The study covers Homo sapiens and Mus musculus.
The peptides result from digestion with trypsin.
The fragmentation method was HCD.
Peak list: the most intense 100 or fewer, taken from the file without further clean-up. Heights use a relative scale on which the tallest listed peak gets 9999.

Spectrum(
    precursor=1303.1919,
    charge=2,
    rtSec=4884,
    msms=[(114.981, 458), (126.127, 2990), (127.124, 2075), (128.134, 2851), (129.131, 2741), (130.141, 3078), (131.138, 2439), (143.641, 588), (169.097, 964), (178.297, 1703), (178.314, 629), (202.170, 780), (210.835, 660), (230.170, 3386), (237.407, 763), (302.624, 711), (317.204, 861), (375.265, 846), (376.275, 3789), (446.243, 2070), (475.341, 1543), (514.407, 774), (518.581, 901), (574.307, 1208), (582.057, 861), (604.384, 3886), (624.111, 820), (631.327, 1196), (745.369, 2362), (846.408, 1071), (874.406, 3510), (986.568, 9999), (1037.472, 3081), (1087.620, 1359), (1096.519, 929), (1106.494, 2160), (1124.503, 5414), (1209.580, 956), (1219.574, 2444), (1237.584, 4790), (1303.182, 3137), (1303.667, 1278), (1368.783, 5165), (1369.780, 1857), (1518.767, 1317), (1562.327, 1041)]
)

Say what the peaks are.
[(126.127, "tag reporter"), (127.124, "tag reporter"), (128.134, "tag reporter"), (129.131, "tag reporter"), (130.141, "tag reporter"), (131.138, "tag reporter"), (169.097, "PA internal"), (230.170, "tag ion"), (317.204, "b1"), (376.275, "y1"), (446.243, "b2"), (475.341, "y2"), (574.307, "b3"), (604.384, "y3"), (631.327, "b4"), (745.369, "b5"), (846.408, "a6"), (874.406, "b6"), (986.568, "y7"), (1037.472, "b7"), (1087.620, "y8"), (1106.494, "b8-18"), (1124.503, "b8"), (1219.574, "b9-18"), (1237.584, "b9"), (1303.182, "precursor(2+)"), (1368.783, "y11"), (1369.780, "y11 M+1"), (1518.767, "b12")]

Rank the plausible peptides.
[+229.1629]-SEQGNEYSLPALTPGLDEVK[+229.1629] [0.99]

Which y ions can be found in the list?
y1, y2, y3, y7, y8 and y11.

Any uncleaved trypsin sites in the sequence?
None present.